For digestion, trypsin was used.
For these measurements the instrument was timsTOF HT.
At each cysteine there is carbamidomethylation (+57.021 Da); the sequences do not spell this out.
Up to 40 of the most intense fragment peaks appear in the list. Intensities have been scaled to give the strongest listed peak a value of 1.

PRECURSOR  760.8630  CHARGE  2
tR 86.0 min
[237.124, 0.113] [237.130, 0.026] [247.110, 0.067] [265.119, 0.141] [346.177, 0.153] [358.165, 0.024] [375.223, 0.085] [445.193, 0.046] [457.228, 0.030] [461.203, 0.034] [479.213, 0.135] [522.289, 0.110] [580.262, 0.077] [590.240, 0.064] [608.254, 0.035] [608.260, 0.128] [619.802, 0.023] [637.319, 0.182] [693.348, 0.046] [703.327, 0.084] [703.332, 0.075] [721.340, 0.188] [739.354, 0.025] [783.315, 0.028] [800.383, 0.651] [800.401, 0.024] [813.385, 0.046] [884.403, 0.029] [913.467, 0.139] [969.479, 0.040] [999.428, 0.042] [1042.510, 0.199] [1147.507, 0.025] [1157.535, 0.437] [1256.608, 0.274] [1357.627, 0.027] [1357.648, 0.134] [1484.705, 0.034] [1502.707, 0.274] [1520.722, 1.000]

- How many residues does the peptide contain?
  It contains 12 residues.

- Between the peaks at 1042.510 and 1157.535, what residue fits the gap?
  The gap is 115.025, which matches aspartate (D), residue mass 115.027.

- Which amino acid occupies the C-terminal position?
  K (lysine).

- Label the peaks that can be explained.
  y3 +LDK 375.22; y4 +F 522.29; y5 +D 637.32; y6 +Y 800.38; y7 +I 913.47; y8 +E 1042.51; y9 +D 1157.54; y10 +V 1256.61; y11 +T 1357.65; b2 +YT 265.12; b4 +VD 479.21; b5 +E 608.25; b6 +I 721.34; b7 +Y 884.40; b8 +D 999.43; y10-H2O++ 619.80; b2-H2O 247.11; b3-H2O 346.18; b4-H2O 461.20; b5-H2O 590.24; b6-H2O 703.33; a2 237.12; a5 580.26; a6 693.35; parent 1520.72; TVDE internal 445.19; VDEI internal 457.23

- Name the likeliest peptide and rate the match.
  YTVDEIYDFLDK, probability 99%

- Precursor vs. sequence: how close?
  A theoretical m/z of 760.8614 puts the error at +2.1 ppm.

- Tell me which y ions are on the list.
  y3, y4, y5, y6, y7, y8, y9, y10 and y11.

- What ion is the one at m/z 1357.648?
  The signal at m/z 1357.648 is annotated y11: the last 11 residues (TVDEIYDFLDK), charge 1+.

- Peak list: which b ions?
  b2, b4, b5, b6, b7 and b8.